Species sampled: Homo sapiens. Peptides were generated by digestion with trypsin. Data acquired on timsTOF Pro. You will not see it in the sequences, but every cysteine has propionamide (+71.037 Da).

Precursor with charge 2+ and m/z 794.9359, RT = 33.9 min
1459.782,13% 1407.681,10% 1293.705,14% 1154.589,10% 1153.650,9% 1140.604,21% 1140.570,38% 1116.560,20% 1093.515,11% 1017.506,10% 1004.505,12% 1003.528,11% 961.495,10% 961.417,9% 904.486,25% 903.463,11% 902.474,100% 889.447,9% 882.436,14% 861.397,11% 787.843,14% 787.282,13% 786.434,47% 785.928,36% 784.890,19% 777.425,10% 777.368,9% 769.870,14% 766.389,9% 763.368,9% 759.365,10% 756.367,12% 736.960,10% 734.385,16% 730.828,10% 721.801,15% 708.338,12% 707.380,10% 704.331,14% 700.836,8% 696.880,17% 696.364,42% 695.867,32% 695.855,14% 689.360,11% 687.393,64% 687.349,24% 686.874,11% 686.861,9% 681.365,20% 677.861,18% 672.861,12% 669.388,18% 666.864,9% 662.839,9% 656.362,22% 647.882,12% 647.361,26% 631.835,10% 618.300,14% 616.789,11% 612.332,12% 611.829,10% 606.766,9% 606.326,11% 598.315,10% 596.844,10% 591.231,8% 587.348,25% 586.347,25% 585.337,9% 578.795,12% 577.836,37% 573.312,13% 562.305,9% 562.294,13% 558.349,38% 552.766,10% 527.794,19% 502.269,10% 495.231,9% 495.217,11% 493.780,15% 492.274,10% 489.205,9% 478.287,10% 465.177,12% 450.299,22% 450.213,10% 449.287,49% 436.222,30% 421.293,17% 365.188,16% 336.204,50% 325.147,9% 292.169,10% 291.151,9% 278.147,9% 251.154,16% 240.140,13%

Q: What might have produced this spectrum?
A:
1. VVHIHTPAGAAVSAMK - 99%

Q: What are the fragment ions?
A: b3 336.20, a4 421.29, y4 436.22, b4 449.29, b10^2 492.27, y11^2 502.27, b11^2 527.79, a5 558.35, b5 586.35, y6 606.33, b13-H2O^2 611.83, b13-H2O^2 iso1 612.33, b14-H2O^2 647.36, b14^2 656.36, b6-H2O 669.39, y14-H2O^2 686.86, y14-NH3^2 687.35, b6 687.39, y14^2 695.87, y14^2 iso1 696.36, y8 734.39, parent-H2O^2 785.93, parent-H2O^2 iso1 786.43, y10 902.47, y11 1003.53, y12 1140.57, b12 1153.65, b14-H2O 1293.71

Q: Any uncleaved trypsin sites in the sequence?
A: Zero.

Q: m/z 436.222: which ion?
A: The peak at m/z 436.222 is assigned to y4, which represents the last 4 residues (SAMK), charge 1+.

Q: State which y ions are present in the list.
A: y4, y6, y8, y10, y11, y12 and y14.